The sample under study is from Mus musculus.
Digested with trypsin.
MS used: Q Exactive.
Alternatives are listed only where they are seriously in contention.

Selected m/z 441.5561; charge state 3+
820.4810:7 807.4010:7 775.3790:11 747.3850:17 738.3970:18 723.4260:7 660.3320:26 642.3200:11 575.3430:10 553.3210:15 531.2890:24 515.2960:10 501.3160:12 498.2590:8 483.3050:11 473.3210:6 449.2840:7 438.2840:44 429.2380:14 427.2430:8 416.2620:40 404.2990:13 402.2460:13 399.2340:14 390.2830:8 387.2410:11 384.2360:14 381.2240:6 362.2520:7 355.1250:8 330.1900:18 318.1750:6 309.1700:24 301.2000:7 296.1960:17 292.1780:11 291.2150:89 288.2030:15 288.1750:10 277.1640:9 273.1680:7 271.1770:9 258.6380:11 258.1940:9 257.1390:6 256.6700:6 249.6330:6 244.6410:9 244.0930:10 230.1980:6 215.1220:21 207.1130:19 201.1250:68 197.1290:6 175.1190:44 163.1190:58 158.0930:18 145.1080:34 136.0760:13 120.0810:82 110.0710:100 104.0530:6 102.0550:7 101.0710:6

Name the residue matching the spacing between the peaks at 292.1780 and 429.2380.
The gap equals 137.0600 and corresponds to histidine (H), which has a residue mass of 137.0589.

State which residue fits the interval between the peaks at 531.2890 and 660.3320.
That is a gap of 129.0430, so it matches glutamate (E) (residue mass 129.0426).

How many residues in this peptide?
Its length is 9 residues.

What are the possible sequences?
[+144.1021]-FHSFEDQLR
Probability correct: 99%
Also possible: none

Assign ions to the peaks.
175.1190 -> y1+ +R; 288.2030 -> y2+ +L; 416.2620 -> y3+ +Q; 531.2890 -> y4+ +D; 660.3320 -> y5+ +E; 807.4010 -> y6+ +F; 292.1780 -> b1+ +[+144.1021]-F; 429.2380 -> b2+ +H; 215.1220 -> b2++; 258.6380 -> b3++ +S; 158.0930 -> y1-NH3+; 271.1770 -> y2-NH3+; 399.2340 -> y3-NH3+; 642.3200 -> y5-H2O+; 498.2590 -> b3-H2O+; 249.6330 -> b3-H2O++; 101.0710 -> immonium Q; 102.0550 -> immonium E; 110.0710 -> immonium H; 120.0810 -> immonium F; 145.1080 -> tag ion

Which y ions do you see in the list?
y1, y2, y3, y4, y5 and y6.

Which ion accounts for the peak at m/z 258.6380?
Peak m/z 258.6380 -> b3++: the first 3 residues (FHS), charge 2+.

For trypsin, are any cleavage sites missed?
Count: 0.